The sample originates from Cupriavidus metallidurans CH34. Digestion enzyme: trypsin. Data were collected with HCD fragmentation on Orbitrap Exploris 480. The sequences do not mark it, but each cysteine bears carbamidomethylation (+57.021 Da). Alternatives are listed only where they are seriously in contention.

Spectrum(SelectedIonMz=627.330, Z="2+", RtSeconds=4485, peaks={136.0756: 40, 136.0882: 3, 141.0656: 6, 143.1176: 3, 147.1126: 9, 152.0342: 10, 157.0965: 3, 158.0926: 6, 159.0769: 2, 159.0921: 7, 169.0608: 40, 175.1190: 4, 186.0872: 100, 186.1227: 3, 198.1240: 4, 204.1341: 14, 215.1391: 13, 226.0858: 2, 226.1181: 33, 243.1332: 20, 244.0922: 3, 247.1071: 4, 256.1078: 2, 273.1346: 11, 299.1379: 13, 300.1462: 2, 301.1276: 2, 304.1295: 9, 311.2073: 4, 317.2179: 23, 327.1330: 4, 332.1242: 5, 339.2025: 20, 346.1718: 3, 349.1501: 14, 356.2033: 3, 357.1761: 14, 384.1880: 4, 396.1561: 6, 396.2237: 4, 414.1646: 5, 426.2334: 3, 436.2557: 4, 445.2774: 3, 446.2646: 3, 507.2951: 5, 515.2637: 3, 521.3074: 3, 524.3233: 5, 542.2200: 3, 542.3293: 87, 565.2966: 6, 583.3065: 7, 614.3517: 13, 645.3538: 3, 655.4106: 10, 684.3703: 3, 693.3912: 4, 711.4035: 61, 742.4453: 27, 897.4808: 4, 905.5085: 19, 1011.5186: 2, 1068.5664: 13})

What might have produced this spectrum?
1. GQYYSLPQLGK | high, 99%

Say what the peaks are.
imm Y at 136.0756 | y1+ at 147.1126 | a2+ at 158.0926 | b2-NH3+ at 169.0608 | b2+ at 186.0872 | y2-H2O+ at 186.1227 | int(PQ-CO) at 198.1240 | y2+ at 204.1341 | int(PQ) at 226.1181 | int(YY-CO) at 299.1379 | y3+ at 317.2179 | int(YY) at 327.1330 | b3-NH3+ at 332.1242 | int(LPQ) at 339.2025 | b3+ at 349.1501 | int(YYS-H2O) at 396.1561 | int(PQLG) at 396.2237 | int(YYS) at 414.1646 | int(SLPQ) at 426.2334 | y4+ at 445.2774 | int(QYYS) at 542.2200 | y5+ at 542.3293 | y6+ at 655.4106 | y7+ at 742.4453 | y8+ at 905.5085 | y9+ at 1068.5664